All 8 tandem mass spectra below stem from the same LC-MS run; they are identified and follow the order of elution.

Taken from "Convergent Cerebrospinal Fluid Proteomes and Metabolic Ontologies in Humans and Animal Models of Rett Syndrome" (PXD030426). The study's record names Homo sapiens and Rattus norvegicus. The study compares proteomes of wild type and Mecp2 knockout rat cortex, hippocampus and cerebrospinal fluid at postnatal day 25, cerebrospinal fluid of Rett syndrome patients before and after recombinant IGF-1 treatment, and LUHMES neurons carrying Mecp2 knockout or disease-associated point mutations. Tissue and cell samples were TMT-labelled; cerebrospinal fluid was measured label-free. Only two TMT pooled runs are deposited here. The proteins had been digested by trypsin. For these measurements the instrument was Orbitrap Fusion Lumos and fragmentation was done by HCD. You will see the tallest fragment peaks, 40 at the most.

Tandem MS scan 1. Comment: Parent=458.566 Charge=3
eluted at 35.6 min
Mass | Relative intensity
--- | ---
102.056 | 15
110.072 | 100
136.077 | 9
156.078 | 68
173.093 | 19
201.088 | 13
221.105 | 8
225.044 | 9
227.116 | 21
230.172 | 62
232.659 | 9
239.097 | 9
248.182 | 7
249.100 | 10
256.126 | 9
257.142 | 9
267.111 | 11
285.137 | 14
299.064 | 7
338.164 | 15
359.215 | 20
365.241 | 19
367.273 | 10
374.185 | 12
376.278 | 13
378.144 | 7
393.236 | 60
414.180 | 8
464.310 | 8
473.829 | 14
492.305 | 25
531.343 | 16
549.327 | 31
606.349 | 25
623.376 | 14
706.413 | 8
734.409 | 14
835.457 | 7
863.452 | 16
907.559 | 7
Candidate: (tmt)-YVGGQEHFAH
Confidence: confident
Elemental formula: C60[13C]4H89N16[15N]O17 | Explained intensity: 74% | Stretches of unproven order: none
Fragment annotation: imm. H (110.07), y1+ (156.08), tag ion (230.17), b1+ (393.24), b3+ (549.33), b2+ (492.31), b4+ (606.35), y2+ (227.12), a1+ (365.24), b6+ (863.45), imm. E (102.06), int HF (285.14), b5+ (734.41), y3+ (374.19), int EH (267.11), int EH-H2O (249.10), int HF-CO (257.14), imm. Y (136.08), y4++ (256.13), int EHF (414.18), a2+ (464.31), a5+ (706.41), a6+ (835.46)

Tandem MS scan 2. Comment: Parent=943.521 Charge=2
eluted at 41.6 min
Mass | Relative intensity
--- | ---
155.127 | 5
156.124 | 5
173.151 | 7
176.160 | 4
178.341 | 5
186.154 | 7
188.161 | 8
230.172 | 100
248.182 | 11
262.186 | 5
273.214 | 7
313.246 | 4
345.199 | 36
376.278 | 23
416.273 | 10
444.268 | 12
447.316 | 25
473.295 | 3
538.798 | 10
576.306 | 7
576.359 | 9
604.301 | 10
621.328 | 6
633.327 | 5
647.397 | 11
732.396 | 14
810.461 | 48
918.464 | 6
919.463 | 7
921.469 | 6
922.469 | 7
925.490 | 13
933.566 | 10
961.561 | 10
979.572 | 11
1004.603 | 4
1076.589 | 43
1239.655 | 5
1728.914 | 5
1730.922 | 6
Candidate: (tmt)-DVC(cam)K(tmt)N(deam)YAEAK(tmt)
Confidence: confident
Elemental formula: C74[13C]12H139N16[15N]3O25S | Explained intensity: 76% | Stretches of unproven order: none
Fragment annotation: tag ion (230.17), y5+ (810.46), b5+ (1076.59), b1+ (345.20), y2+ (447.32), y1+ (376.28), int VC(cam)K(tmt)N(deam) (732.40), y6+ (925.49), b2+ (444.27), y4+ (647.40), b4+ (961.56), b3+ (604.30), a2+ (416.27), b5++ (538.80), a4+ (933.57), y3+ (576.36), a3+ (576.31), int C(cam)K(tmt)N(deam) (633.33), b6+ (1239.66), int K(tmt)N(deam) (473.30)

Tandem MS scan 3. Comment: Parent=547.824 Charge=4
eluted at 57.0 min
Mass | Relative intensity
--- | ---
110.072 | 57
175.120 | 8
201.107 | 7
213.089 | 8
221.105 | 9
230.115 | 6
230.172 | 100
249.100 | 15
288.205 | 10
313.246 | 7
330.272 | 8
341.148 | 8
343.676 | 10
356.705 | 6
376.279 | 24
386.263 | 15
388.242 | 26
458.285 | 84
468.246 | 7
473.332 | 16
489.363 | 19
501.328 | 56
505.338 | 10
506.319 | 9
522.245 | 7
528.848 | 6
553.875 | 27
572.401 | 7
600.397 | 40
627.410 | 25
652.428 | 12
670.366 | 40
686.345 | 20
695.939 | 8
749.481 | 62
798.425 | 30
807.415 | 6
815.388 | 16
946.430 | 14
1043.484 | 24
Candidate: (tmt)-K(succ)PDQHFK(tmt)PYLK(tmt)
Confidence: fairly confident
Elemental formula: C95[13C]12H165N20[15N]3O25 | Explained intensity: 60% | Stretches of unproven order: P2-D3
Fragment annotation: tag ion (230.17), b1+ (458.29), y4+ (749.48), imm. H (110.07), b3+ (670.37), b4+ (798.43), y5++ (553.88), y6++ (627.41), y1+ (376.28), y2+ (489.36), y3+ (652.43), int FK(tmt) (505.34), y7++ (695.94), int PDQ (341.15), int PD (213.09), b5++ (468.25)

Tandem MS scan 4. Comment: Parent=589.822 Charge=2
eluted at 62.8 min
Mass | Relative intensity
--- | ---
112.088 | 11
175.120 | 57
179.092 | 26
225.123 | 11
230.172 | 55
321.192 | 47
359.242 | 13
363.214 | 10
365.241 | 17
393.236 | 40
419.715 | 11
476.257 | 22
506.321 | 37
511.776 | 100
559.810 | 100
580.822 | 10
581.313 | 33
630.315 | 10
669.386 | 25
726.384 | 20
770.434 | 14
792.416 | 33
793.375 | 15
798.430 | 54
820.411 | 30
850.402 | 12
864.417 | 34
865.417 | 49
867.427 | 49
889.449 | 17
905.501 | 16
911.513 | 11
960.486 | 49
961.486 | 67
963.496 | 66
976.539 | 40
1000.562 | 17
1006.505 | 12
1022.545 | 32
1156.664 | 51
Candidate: (tmt)-YLYEIAR and a sodium ion in place of a proton (+21.982 Da), position not fixed by the fragments
Confidence: fairly confident
Fragment annotation: y1+ (175.12), tag ion (230.17), b1+ (393.24), b2+ (506.32), a4+ (792.42), prec-NH3++ (581.31), b4+ (820.41), b3+ (669.39), a1+ (365.24), y3+ (359.24), imm. R-NH3 (112.09), prec-H2O++ (580.82)

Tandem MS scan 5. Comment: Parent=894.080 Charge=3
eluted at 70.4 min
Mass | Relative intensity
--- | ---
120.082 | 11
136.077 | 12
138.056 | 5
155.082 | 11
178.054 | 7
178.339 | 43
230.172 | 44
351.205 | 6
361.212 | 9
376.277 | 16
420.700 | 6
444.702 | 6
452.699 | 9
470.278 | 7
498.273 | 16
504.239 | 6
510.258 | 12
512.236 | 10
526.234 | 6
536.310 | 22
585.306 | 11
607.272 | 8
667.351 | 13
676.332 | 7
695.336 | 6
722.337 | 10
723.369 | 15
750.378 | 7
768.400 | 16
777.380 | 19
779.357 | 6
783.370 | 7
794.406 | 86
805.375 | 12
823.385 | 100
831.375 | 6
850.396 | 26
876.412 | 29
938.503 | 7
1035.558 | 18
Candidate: (tmt)-MHSM(ox)N(deam)GFMYGNQPGLTMC(cam)K(tmt) via the M+1 peak
Confidence: fairly confident
Elemental formula: C108[13C]8H181N27[15N]2O33S5 | Explained intensity: 33% | Stretches of unproven order: M4-G6, M8-Q12, G14-L15
Fragment annotation: tag ion (230.17), y2+ (536.31), y7+ (1035.56), b2+ (498.27), y1+ (376.28), y4+ (768.40), y3+ (667.35), imm. Y (136.08), b3+ (585.31), imm. F (120.08), b1+ (361.21), b6++ (452.70), b5-CH4SO+ (783.37), y6+ (938.50), a2+ (470.28), b7++ (526.23)

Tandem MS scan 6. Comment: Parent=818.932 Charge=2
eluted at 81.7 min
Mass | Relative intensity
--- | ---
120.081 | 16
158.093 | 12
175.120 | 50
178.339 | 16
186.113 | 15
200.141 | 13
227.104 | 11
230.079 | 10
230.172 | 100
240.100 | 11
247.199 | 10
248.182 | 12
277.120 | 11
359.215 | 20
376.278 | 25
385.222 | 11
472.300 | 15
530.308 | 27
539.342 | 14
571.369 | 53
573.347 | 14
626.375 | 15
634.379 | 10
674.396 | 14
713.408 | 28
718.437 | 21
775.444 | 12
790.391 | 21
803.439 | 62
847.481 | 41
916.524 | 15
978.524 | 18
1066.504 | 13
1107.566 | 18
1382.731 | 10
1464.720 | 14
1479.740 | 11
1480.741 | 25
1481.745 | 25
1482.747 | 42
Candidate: (tmt)-IK(succ)FEMEQNLR
Confidence: fairly confident
Elemental formula: C69[13C]4H118N17[15N]O22S | Explained intensity: 45% | Stretches of unproven order: I1-K2, Q7-L9
Fragment annotation: tag ion (230.17), b2+ (571.37), y1+ (175.12), b4+ (847.48), y4+ (530.31), b3+ (718.44), y6+ (790.39), b6+ (1107.57), b5+ (978.52), imm. F (120.08), y8+ (1066.50), y1-NH3+ (158.09), y3-NH3+ (385.22)

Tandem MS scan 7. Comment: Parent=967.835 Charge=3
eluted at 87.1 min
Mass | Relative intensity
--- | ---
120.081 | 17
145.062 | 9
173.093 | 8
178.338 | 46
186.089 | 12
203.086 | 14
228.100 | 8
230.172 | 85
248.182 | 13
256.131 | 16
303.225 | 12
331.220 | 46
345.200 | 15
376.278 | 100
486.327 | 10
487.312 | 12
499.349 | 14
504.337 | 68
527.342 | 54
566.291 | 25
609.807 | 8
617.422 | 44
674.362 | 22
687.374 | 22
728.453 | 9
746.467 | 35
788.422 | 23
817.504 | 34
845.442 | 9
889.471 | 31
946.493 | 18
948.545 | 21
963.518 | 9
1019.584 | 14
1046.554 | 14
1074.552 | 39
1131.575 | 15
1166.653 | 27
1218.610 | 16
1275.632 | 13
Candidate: (tmt)-TPVC(cam)TTGQGSGSTATVFAMAELQK(tmt) via the M+1 peak
Confidence: confident
Elemental formula: C118[13C]8H208N30[15N]2O41S2 | Explained intensity: 83% | Stretches of unproven order: P2-V3, S12-V16
Fragment annotation: y1+ (376.28), tag ion (230.17), y2+ (504.34), b3+ (527.34), b1+ (331.22), y3+ (617.42), b8+ (1074.55), y4+ (746.47), y5+ (817.50), b6+ (889.47), y8+ (1166.65), b5+ (788.42), b4+ (687.37), y6+ (948.55), b7+ (946.49), imm. F (120.08), b10+ (1218.61), b9+ (1131.58), y7+ (1019.58), a8+ (1046.55), a3+ (499.35), int AM (203.09), b11+ (1275.63), int GQ (186.09), y2-NH3+ (487.31), a1+ (303.23), y2-H2O+ (486.33), int GS (145.06), y4-H2O+ (728.45), int TA (173.09)

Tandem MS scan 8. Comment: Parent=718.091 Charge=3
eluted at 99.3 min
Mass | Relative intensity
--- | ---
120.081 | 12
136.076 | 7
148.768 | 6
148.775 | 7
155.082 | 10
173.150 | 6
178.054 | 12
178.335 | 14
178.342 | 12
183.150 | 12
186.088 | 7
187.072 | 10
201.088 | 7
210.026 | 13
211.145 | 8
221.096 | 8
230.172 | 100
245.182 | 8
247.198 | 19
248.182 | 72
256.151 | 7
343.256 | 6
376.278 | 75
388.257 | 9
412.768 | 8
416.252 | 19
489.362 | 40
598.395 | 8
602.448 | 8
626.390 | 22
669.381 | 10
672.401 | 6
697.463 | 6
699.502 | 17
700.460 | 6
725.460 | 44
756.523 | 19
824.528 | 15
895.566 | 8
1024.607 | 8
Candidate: (tmt)-WPIVVAEGEGQGPLIK(tmt) via the M+1 peak
Confidence: confident
Elemental formula: C95[13C]8H165N21[15N]2O26 | Explained intensity: 66% | Stretches of unproven order: P2-I3, G8-Q11
Fragment annotation: tag ion (230.17), y1+ (376.28), b4+ (725.46), y2+ (489.36), b3+ (626.39), y5+ (756.52), b1+ (416.25), y4+ (699.50), b5+ (824.53), int PI-CO (183.15), int EG (187.07), int GP (155.08), a1+ (388.26), y2++ (245.18), b7+ (1024.61), b6+ (895.57), a3+ (598.40), y3+ (602.45), int PI (211.15), int AE (201.09), int GQ (186.09), a4+ (697.46)